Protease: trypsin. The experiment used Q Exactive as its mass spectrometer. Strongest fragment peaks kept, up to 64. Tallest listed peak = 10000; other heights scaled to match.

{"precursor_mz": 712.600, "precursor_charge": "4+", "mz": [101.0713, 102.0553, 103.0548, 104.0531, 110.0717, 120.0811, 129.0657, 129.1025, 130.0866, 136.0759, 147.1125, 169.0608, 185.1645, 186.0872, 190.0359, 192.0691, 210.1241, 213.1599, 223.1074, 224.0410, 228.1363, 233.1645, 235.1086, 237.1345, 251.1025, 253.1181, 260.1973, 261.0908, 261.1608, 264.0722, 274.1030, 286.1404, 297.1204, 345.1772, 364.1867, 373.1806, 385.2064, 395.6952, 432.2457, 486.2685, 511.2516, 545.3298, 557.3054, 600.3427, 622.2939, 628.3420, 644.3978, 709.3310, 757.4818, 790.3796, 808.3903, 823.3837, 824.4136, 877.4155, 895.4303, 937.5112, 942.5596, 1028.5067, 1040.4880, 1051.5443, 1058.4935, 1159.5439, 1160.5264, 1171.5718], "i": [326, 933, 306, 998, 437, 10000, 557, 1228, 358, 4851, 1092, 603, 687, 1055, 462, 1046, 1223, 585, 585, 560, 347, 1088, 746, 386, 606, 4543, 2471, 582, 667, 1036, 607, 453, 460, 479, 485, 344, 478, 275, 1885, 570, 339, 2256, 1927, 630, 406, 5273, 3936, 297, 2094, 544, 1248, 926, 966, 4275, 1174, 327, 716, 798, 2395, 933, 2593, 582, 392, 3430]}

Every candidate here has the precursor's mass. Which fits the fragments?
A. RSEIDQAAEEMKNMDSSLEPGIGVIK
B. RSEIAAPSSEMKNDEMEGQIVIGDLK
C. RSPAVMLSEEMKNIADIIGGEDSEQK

B, RSEIAAPSSEMKNDEMEGQIVIGDLK.

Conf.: confident
Marked peaks: 147.1125 is y(1); 260.1973 is y(2); 432.2457 is y(4); 545.3298 is y(5); 644.3978 is y(6); 757.4818 is y(7); 942.5596 is y(9); 373.1806 is b(3); 486.2685 is b(4); 557.3054 is b(5); 628.3420 is b(6); 1028.5067 is b(10); 1159.5439 is b(11); 823.3837 is b(15)^2; 129.1025 is y(1)-18; 130.0866 is y(1)-17; 600.3427 is a(6); 286.1404 is int(IGD); 385.2064 is int(EIAA); 101.0713 is immonium Q; 102.0553 is immonium E; 104.0531 is immonium M